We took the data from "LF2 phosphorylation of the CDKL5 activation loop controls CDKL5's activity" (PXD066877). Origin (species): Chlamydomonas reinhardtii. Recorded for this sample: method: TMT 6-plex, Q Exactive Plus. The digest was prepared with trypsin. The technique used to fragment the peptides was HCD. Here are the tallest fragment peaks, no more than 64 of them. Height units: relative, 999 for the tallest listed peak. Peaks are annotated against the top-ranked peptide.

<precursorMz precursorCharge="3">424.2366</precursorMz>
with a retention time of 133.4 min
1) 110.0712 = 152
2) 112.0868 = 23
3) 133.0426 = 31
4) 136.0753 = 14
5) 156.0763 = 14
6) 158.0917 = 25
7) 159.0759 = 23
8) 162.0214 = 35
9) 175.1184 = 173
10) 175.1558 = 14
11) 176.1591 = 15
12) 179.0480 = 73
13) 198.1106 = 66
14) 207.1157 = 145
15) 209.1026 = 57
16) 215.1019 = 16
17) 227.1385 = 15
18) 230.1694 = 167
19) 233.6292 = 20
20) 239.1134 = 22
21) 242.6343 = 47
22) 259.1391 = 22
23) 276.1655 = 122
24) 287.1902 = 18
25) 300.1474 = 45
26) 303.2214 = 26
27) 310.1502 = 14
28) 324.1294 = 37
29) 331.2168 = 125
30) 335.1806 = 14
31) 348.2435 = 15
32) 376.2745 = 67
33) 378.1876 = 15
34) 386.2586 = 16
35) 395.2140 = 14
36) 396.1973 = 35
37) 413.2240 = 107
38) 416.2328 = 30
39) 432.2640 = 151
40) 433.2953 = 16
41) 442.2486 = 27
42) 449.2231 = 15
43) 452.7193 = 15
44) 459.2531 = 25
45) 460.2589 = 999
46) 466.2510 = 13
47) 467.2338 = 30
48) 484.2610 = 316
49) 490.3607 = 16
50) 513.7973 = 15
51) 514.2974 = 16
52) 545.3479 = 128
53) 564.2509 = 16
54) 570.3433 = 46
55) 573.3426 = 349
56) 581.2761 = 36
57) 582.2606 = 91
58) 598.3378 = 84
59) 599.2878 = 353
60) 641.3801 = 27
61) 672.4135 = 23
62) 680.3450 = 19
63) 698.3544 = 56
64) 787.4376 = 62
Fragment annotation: 175.1184 y1 +R, 276.1655 y2 +T, 413.2240 y3 +H, 207.1157 y3++, 484.2610 y4 +A, 242.6343 y4++, 599.2878 y5 +N(deam), 300.1474 y5++, 698.3544 y6 +V, 331.2168 b1 +(tmt)-T, 460.2589 b2 +E, 573.3426 b3 +I, 672.4135 b4 +V, 787.4376 b5 +N(deam), 158.0917 y1-NH3, 259.1391 y2-NH3, 395.2140 y3-H2O, 396.1973 y3-NH3, 198.1106 y3-H2O++, 466.2510 y4-H2O, 467.2338 y4-NH3, 233.6292 y4-H2O++, 581.2761 y5-H2O, 582.2606 y5-NH3, 680.3450 y6-H2O, 442.2486 b2-H2O, 303.2214 a1, 432.2640 a2, 545.3479 a3, 209.1026 AH internal, 215.1019 VN(deam) internal, 239.1134 HT internal, 310.1502 AHT internal, 324.1294 N(deam)AH internal, 110.0712 imm(H), 112.0868 imm(R-NH3), 230.1694 cleaved tag
Possible peptides: {"(tmt)-TEIVN(deam)AHTR": "confident"}
PTMs: a TMT 6/10/11-plex tag on the N-terminus and deamidation on N5; Calculated mass: 1269.6880 Da; Error: -0.0 ppm; Intensity explained: 85%; Bonds covered: 8 of 8; Protein match: Dynein regulatory complex subunit 2 (DRC2, A8JB22); Residues: 164-172; Neutral mass: 1269.688 Da